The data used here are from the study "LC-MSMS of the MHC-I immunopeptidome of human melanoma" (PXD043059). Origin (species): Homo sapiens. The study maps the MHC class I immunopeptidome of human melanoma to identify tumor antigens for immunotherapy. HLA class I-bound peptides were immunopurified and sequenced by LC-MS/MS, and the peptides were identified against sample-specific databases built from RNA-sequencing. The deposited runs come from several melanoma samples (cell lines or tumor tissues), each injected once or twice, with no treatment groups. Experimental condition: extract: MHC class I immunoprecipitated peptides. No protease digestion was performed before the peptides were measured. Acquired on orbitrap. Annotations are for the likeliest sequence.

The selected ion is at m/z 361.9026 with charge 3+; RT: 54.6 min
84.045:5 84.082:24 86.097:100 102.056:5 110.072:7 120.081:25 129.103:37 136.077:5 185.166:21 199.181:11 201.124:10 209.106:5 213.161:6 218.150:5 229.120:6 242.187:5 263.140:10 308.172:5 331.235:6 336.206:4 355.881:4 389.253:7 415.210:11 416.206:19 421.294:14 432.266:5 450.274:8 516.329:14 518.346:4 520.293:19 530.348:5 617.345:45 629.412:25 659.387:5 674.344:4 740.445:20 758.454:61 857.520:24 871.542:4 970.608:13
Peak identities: 516.329 (y(4)) | 629.412 (y(5)) | 758.454 (y(6)) | 857.520 (y(7)) | 970.608 (y(8)) | 740.445 (y(6)-H2O) | 199.181 (a(2)) | 185.166 (int. LV-CO) | 201.124 (int. VE-CO) | 213.161 (int. LV) | 229.120 (int. VE) | 84.045 (immonium E-H2O) | 84.082 (immonium K-NH3) | 86.097 (immonium L/I) | 102.056 (immonium E)
ID: ILVEINKRV (prob. 99%)
Modifications: none
Formula: C49H90N14O13
Theoretical neutral mass: 1082.6812 Da
Matched intensity: 56%
Protein: Plexin-B2 (PLXNB2, O15031)
Position in protein: 432-440
Precursor neutral mass: 1082.686 Da
Stretches of unproven order: N6-V9